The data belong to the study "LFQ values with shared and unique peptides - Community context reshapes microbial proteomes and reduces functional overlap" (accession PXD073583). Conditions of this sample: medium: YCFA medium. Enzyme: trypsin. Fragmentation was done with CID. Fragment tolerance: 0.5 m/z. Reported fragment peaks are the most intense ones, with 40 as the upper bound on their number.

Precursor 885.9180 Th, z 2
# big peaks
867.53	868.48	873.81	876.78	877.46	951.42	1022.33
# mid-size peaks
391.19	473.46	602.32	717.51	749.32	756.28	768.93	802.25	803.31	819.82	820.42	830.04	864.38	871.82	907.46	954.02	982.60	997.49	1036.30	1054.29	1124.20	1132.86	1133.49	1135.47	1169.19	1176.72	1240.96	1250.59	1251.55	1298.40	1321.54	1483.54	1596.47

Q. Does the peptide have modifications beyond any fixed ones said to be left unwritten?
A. No modification to report.

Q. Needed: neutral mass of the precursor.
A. By the relation M = (m/z − 1.00728) × 2, M is 1769.821 Da.

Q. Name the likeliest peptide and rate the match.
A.
#1 AYTNADLASFDEGQLR [99%]

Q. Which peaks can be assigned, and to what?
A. y4+ 473.46, y5+ 602.32, y6+ 717.51, b7+ 749.32, y14++ 768.93, b8-H2O+ 802.25, b8-NH3+ 803.31, b8+ 820.42, y7+ 864.38, precursor-H2O++ 876.78, b9+ 907.46, y8+ 951.42, y9+ 1022.33, b10-H2O+ 1036.30, b10+ 1054.29, y10+ 1135.47, y11+ 1250.59, y11+ M+1 1251.55, b12+ 1298.40, y12+ 1321.54, b14+ 1483.54, b15+ 1596.47

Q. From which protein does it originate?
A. Putative peptidoglycan binding domain-containing protein (SAMN02745229_00918, A0A1M5W6M1, Butyrivibrio fibrisolvens), residues 110 to 125.

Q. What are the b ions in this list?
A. b7, b8, b9, b10, b12, b14 and b15.